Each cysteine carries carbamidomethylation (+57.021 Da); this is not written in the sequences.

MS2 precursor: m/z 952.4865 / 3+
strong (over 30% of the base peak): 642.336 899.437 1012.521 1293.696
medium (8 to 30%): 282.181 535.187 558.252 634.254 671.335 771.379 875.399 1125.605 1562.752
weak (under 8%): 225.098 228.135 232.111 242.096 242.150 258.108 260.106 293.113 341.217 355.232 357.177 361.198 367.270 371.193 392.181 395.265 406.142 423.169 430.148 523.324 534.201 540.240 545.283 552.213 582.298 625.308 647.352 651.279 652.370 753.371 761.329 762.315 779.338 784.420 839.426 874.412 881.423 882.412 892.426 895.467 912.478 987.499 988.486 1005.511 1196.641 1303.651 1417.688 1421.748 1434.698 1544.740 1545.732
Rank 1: QMYEVQILKDADGAPALLQEPPSWR - 0.99
Chemical formula: C128H199N33O39S | Mass error: +1.9 ppm | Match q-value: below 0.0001 | Taxon: Leishmania tarentolae | Precursor neutral mass: 2854.438 Da | Stretches of unproven order: Q1-M2, K9-D12, G13-A14, P22-S23, W24-R25
Labelled peaks: int VQ = 228.135, a(2) = 232.111, b(2)-H2O = 242.096, int QI = 242.150, int QE = 258.108, b(2) = 260.106, int PAL = 282.181, int YE = 293.113, int VQI = 341.217, int QIL = 355.232, int EVQ = 357.177, y(2) = 361.198, int LQE = 371.193, int YEV = 392.181, int PALL = 395.265, b(3)-NH3 = 406.142, b(3) = 423.169, int PALLQ = 523.324, b(4)-H2O = 534.201, b(4)-NH3 = 535.187, y(4) = 545.283, b(4) = 552.213, y(5)-NH3 = 625.308, b(5)-NH3 = 634.254, y(5) = 642.336, y(11)(2+) = 647.352, b(5) = 651.279, int PALLQE = 652.370, y(6)-H2O = 753.371, b(6)-H2O = 761.329, b(6)-NH3 = 762.315, y(6) = 771.379, b(6) = 779.338, b(7)-H2O = 874.412, b(7)-NH3 = 875.399, y(7)-H2O = 881.423, y(7)-NH3 = 882.412, b(7) = 892.426, y(7) = 899.437, b(8)-H2O = 987.499, b(8)-NH3 = 988.486, b(8) = 1005.511, y(8) = 1012.521, y(9) = 1125.605, y(10) = 1196.641, y(11) = 1293.696, y(13) = 1421.748, b(12) = 1434.698, b(14)-H2O = 1544.740, b(14)-NH3 = 1545.732, b(14) = 1562.752

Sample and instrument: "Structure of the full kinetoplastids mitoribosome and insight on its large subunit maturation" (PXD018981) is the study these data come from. The study covers Leishmania tarentolae and Trypanosoma cruzi cruzi. Digestion enzyme: trypsin. Instrument: Q Exactive, HCD.